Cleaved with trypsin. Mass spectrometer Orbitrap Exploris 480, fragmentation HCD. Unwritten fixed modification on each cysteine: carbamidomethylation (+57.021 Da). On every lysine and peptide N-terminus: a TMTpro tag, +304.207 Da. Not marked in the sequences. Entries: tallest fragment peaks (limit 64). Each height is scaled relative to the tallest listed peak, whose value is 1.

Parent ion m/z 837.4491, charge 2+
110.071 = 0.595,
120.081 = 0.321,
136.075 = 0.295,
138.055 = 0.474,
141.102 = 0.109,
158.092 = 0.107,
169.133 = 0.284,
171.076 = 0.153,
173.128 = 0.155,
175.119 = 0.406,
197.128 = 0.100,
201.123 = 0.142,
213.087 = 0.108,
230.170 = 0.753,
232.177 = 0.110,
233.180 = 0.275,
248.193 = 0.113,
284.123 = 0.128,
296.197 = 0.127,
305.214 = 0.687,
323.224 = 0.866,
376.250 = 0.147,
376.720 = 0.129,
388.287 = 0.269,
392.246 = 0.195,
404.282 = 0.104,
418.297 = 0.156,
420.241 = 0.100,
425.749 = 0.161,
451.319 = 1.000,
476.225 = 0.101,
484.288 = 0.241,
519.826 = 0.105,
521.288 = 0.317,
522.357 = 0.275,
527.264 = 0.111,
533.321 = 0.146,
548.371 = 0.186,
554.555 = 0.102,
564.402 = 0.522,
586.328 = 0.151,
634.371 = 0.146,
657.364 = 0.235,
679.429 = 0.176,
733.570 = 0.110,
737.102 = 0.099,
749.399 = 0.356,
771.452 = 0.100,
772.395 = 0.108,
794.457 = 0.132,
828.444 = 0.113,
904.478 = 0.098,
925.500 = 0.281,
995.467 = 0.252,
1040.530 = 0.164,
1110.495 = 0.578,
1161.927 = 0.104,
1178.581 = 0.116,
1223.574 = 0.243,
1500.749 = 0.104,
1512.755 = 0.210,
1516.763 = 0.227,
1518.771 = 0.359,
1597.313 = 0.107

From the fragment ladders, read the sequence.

The precursor's neutral mass is 1672.884 Da, given m/z 837.4491 and charge 2+.

y series, C-terminal end first, starting from the mass of water plus a proton (19.018):
y1 451.319: +432.301 = K(+304.21)
y2 564.402: +113.083 = L/I
y3 679.429: +115.027 = D
y4 794.457: +115.028 = a mass that would fit D
y5 925.500: +131.043 = M
y6 1040.530: +115.030 = D
Interval from the last y ion to the full peptide (MH+): 633.36 = residues left unassigned

b ladder as read from the N-terminus, with a proton (1.007) as the base:
b1 392.246: +391.239 = S with the terminal +304.21
b2 521.288: +129.042 = E
b3 634.371: +113.083 = L/I
b4 749.399: +115.028 = D
b6 995.467: +246.068 = perhaps D + M (order unknown)
b7 1110.495: +115.028 = D
b8 1223.574: +113.079 = L/I
The last b ion falls 432.31 short of MH+ minus water, which corresponds to K(+304.21)

The steps fix SELDM<gap 115.028>DLK, where a mass stands for residues that they leave open. L = Leu or Ile.

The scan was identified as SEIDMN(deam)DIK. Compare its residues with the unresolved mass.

- N(deam): calculated 115.027, observed 115.028
Its calculated mass is 1672.884 Da, and the precursor gives 1672.884.

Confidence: 99%
Ions assigned: 305.214 whole tag | 392.246 b1 | 451.319 y1 | 521.288 b2 | 564.402 y2 | 634.371 b3 | 679.429 y3 | 749.399 b4 | 794.457 y4 | 828.444 parent-H2O^2 | 925.500 y5 | 995.467 b6 | 1040.530 y6 | 1110.495 b7 | 1223.574 b8